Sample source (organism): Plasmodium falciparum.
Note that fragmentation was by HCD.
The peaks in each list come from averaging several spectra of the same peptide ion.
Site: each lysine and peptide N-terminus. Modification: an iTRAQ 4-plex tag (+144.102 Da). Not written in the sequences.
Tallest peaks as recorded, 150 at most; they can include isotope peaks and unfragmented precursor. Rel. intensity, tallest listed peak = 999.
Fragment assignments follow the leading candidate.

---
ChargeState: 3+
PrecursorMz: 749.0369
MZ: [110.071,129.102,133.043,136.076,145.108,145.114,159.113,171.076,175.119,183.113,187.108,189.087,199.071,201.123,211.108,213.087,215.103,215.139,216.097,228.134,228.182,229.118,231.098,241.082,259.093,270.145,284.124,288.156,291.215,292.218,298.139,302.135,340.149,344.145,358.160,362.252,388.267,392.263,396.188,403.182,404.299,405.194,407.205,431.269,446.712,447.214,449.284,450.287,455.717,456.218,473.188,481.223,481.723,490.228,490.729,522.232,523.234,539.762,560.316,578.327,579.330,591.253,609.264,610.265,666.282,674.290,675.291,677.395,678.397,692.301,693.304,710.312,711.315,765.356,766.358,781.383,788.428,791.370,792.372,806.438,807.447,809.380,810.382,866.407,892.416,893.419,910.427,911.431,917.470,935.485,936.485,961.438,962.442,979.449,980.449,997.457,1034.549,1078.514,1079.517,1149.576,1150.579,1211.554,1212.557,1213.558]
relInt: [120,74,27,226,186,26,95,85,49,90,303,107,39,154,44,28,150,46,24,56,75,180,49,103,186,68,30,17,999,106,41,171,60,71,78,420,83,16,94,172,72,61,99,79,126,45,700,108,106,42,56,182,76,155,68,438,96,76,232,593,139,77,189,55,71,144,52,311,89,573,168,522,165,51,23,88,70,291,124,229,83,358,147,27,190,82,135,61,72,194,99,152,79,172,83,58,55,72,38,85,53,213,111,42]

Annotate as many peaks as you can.
145.11  intact tag
159.11  int SV-CO
171.08  int ST-H2O
183.11  int TV-H2O
187.11  int SV
189.09  int ST
201.12  int TV
211.11  int VE-H2O
215.10  int VD
229.12  int VE
231.10  int EE-CO
241.08  int EE-H2O
259.09  int EE
270.15  int STV-H2O
284.12  int SVD-H2O
288.16  int STV
291.22  y1
292.22  y1 isotope
302.14  int SVD
340.15  int VEE-H2O
344.15  int DVE
358.16  int VEE
362.25  y2
403.18  int DSTV
407.21  b2
431.27  y3-H2O
449.28  y3
450.29  y3 isotope
473.19  int DVEE
522.23  b3
523.23  b3 isotope
560.32  y4-H2O
578.33  y4
579.33  y4 isotope
591.25  b4-H2O
609.26  b4
610.27  b4 isotope
677.40  y5
678.40  y5 isotope
692.30  b5-H2O
693.30  b5-H2O isotope
710.31  b5
711.32  b5 isotope
781.38  a6
788.43  y6-H2O
791.37  b6-H2O
792.37  b6-H2O isotope
806.44  y6
807.45  y6 isotope
809.38  b6
810.38  b6 isotope
892.42  b7-H2O
893.42  b7-H2O isotope
910.43  b7
911.43  b7 isotope
917.47  y7-H2O
935.49  y7
936.49  y7 isotope
979.45  b8-H2O
980.45  b8-H2O isotope
997.46  b8
1034.55  y8
1078.51  b9-H2O
1079.52  b9-H2O isotope
1149.58  y9
1150.58  y9 isotope
1211.55  b10
1212.56  b10 isotope
1213.56  b10 2nd isotope

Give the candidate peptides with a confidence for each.
FDDSTVTSVDVEEVESAK, 0.99

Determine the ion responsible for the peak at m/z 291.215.
The ion observed at m/z 291.215 is y1. It represents the last residue (K), charge 1+.

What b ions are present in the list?
b2, b3, b4, b5, b6, b7, b8 and b10.

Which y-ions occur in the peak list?
y1, y2, y3, y4, y5, y6, y7, y8 and y9.